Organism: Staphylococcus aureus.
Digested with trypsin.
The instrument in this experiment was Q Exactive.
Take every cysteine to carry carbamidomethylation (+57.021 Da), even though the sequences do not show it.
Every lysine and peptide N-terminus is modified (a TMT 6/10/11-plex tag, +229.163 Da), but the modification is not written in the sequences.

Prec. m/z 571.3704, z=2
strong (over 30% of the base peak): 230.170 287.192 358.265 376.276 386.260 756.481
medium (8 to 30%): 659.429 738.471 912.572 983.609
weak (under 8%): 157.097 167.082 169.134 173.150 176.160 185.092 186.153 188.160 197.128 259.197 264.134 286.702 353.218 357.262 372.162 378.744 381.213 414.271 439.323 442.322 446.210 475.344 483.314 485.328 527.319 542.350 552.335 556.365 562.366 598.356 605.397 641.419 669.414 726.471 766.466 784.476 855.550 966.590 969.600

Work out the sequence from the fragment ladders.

The precursor at m/z 571.3704, charge 2+, has a neutral mass of 1140.726 Da.

Start at 19.018 (water plus a proton) and follow the y series from the C-terminus:
y1 376.276: +357.258 = K(+229.16)
y2 475.344: +99.068 = V
y4 659.429: +184.085 = a gap that fits P + S (order open)
y5 756.481: +97.052 = P
y6 855.550: +99.069 = V
From the last y ion up to MH+: 286.18 = G with the terminal +229.16

Stepping through the b ions from the N-terminus, beginning from a proton (1.007):
b1 287.192: +286.185 = G with the terminal +229.16
b2 386.260: +99.068 = V
b3 483.314: +97.054 = P
b 766.466: +283.152 = a gap that fits P + W (order open)
Last b -> MH+ - H2O (whole peptide): 357.26 = K(+229.16)

So far the sequence reads GVP<gap 184.085>VK, with masses in place of the unread parts.

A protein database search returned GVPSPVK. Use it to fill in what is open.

184.085 Da is SP, whose residues add up to 184.085.
Peptide mass: 1140.727 Da (calculated).

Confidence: confident, 99%
Peak labels:
- 756.481: y5
- 386.260: b2
- 358.265: a2
- 287.192: b1
- 376.276: y1
- 230.170: tag ion
- 659.429: y4
- 738.471: y5-H2O
- 766.466: b6
- 259.197: a1
- 855.550: y6
- 475.344: y2
- 185.092: internal PS
- 381.213: internal VPSP
- 562.366: prec-H2O++
- 169.134: internal VP-CO
- 552.335: b4-H2O
- 157.097: internal PS-CO
- 483.314: b3
- 197.128: internal VP
- 641.419: y4-H2O
- 167.082: internal PS-H2O
- 378.744: y5++